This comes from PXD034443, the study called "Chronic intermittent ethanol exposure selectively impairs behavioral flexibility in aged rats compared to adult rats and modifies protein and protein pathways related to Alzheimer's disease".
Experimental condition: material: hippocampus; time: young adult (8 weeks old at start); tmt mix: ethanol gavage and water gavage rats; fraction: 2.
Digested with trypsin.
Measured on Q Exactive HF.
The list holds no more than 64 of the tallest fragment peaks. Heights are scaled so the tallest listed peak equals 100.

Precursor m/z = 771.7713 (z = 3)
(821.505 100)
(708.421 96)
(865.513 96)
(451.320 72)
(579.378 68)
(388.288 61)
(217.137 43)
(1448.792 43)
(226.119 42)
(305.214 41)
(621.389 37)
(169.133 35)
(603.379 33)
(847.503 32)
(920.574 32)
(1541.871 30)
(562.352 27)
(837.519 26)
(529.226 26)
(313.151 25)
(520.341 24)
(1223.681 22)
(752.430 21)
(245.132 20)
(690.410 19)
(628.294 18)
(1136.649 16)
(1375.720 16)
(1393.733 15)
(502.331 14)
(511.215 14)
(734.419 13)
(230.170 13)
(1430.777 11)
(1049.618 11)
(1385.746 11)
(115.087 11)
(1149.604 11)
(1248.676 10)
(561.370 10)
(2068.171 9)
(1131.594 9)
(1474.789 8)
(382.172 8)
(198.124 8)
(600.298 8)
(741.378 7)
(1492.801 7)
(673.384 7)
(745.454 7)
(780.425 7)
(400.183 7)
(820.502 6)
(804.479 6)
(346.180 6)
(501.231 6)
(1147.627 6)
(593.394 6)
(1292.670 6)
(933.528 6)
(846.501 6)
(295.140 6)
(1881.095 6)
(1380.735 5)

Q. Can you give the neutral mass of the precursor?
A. Computed: 2312.292 Da. Method: (m/z − 1.00728) × 3.

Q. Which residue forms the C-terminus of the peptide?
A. Lysine, symbol K.

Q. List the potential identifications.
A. LMTSK(+304.21)PQSSEVLEQK(+304.21)
Chance of being right: 0.99
Next best: -

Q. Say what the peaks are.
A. 821.505 (y4), 708.421 (y3), 865.513 (b5), 451.320 (y1), 579.378 (y2), 217.137 (a2), 1448.792 (y10), 226.119 (int(PQ)), 305.214 (tag ion), 621.389 (int(TSK(+304.21))), 603.379 (int(TSK(+304.21)-18)), 847.503 (b5-18), 920.574 (y5), 562.352 (y2-17), 837.519 (a5), 529.226 (int(PQSSE)), 313.151 (int(PQS)), 520.341 (int(SK(+304.21))), 1223.681 (y8), 752.430 (int(MTSK(+304.21))), 245.132 (b2), 690.410 (y3-18), 628.294 (int(PQSSEV)), 1136.649 (y7), 1375.720 (b10-18), 1393.733 (b10), 502.331 (int(SK(+304.21)-18)), 1430.777 (y10-18), 1049.618 (y6), 561.370 (y2-18), 1474.789 (b11-18), 198.124 (int(PQ-28)), 1492.801 (b11), 745.454 (int(SK(+304.21)PQ)), 400.183 (int(PQSS)), 804.479 (y4-17), 346.180 (b3), 295.140 (int(PQS-18)), 1881.095 (y11)